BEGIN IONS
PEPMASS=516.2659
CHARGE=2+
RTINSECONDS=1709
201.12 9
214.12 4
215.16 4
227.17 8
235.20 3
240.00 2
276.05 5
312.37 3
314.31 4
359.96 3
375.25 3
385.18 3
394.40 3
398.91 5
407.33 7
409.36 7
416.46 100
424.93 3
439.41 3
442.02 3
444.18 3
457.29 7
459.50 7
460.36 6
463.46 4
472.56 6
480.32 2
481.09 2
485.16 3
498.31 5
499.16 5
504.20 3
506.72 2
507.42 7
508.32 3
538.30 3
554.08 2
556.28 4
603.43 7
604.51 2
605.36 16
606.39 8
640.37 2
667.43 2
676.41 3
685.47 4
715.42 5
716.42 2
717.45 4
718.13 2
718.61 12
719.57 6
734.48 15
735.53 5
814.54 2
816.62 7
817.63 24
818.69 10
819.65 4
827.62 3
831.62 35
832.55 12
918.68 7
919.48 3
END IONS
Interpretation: LSPETEVEK, confident, 99%
Explained intensity: 48%
Measured neutral mass: 1030.517 Da
Fragment ions: 375.25 = y3, 605.36 = y5, 734.48 = y6, 831.62 = y7, 416.46 = y7^2, 918.68 = y8, 201.12 = b2, 717.45 = y6-17, 409.36 = b4-18, 606.39 = y5+i, 735.53 = y6+i, 832.55 = y7+i

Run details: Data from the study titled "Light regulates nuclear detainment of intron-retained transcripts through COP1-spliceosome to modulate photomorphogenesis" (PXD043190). The sample is from Arabidopsis thaliana. Digestion of the proteins employed trypsin. Which instrument and fragmentation? Orbitrap Fusion and HCD. Fragments were measured at unit resolution, so match them within 0.5 m/z.